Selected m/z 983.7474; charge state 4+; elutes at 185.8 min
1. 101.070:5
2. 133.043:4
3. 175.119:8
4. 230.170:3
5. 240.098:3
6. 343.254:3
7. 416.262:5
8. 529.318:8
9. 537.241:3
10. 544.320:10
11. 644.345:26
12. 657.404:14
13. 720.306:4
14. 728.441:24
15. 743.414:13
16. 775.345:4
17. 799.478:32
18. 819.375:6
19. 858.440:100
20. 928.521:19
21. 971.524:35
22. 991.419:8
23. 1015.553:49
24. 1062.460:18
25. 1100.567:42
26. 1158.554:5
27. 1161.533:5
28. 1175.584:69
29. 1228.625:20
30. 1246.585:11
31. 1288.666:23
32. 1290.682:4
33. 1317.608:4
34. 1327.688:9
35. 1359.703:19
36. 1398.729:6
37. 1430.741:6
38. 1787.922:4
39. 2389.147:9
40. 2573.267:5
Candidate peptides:
1) [+229.1629]-LADDVDLEQVASETHGHVGADLAALC[+57.0215]SEAALQQIR, probability 0.99
Monoisotopic mass: 3930.9584 Da; Mass error: +0.5 ppm; Matched intensity: 88%; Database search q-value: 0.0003; Source protein: Transitional endoplasmic reticulum ATPase (MGAL_10B073396, A0A8B6DJV9); Precursor neutral mass: 3930.960 Da; Residues whose order the peaks leave open: A2-D3, S12-D21, Q33-I34
Fragment assignments: 175.119: y1, 416.262: y3, 544.320: y4, 657.404: y5, 728.441: y6, 799.478: y7, 928.521: y8, 1015.553: y9, 1175.584: y10, 1288.666: y11, 1359.703: y12, 1430.741: y13, 343.254: b1, 529.318: b3, 644.345: b4, 743.414: b5, 858.440: b6, 971.524: b7, 1100.567: b8, 1228.625: b9, 1327.688: b10, 1398.729: b11, 2389.147: b21, 2573.267: b23, 1158.554: y10-NH3, 101.070: imm(Q), 133.043: imm(C(cam)), 230.170: whole tag

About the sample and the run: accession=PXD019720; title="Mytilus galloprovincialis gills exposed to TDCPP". Organism(s): Mytilus galloprovincialis. Sample conditions: run type: fraction series; material: gills; mixed conditions: control, solvent control (acetone) and TDCPP 10 µg/L at 7 and 28 days; extract: high pH reversed-phase peptide fraction; fraction: fraction 4. Digested with trypsin. The instrument used was LTQ Orbitrap Elite.